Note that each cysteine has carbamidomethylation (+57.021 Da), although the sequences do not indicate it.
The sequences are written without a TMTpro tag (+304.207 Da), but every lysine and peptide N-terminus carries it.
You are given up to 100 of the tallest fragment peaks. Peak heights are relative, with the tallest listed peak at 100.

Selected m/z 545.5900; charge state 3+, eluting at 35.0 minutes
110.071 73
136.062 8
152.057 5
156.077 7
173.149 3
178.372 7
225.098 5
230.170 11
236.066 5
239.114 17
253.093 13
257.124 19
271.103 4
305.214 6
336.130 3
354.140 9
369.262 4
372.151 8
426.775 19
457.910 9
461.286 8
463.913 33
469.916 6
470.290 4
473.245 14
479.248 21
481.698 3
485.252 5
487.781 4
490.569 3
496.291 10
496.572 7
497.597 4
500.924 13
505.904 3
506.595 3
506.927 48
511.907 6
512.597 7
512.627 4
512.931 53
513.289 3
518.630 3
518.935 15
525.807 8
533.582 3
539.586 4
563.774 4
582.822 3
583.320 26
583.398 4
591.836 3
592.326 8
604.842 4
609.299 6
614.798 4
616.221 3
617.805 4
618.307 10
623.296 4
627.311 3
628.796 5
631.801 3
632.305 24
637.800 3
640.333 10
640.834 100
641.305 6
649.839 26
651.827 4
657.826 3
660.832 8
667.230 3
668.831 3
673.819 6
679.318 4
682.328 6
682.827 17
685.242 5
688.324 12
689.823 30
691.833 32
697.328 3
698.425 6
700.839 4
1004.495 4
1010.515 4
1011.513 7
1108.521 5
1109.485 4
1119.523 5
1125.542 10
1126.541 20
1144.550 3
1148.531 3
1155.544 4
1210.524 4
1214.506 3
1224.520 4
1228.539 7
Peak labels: 257.124 -> y2+, 372.151 -> y3+, 616.221 -> y5+, 369.262 -> b1++, 426.775 -> b2++, 632.305 -> b5++, 689.823 -> b6++, 239.114 -> y2-H2O+, 354.140 -> y3-H2O+, 685.242 -> y6-H3PO4+, 461.286 -> b3-H3PO4++, 525.807 -> b4-H3PO4++, 583.320 -> b5-H3PO4++, 640.834 -> b6-H3PO4++, 512.931 -> precursor-H3PO4+++, 539.586 -> precursor-H2O+++, 225.098 -> int(DH-CO), 253.093 -> int(DH), 110.071 -> H immonium, 305.214 -> cleaved tag
Likeliest peptide: KDS(+79.97)EDDHT
Conf.: 99%
Monoisotopic mass: 1633.7482 Da; Error: -0.0 ppm; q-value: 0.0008; Protein match: NHS-like protein 1 (Nhsl1, Q8CAF4); Position in protein: 1362-1369; Organism: Mus musculus; Neutral mass: 1633.748 Da; Order taken from the database: E4-D5, H7-T8

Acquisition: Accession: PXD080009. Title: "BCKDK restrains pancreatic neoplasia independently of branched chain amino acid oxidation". This one is from Mus musculus. Recorded for this sample: material: pancreas tissue; extract: phosphopeptide enrichment (Fe-NTA). The protein sample was treated with trypsin for digestion. For these measurements the instrument was Orbitrap Fusion Lumos and fragmentation was done by HCD.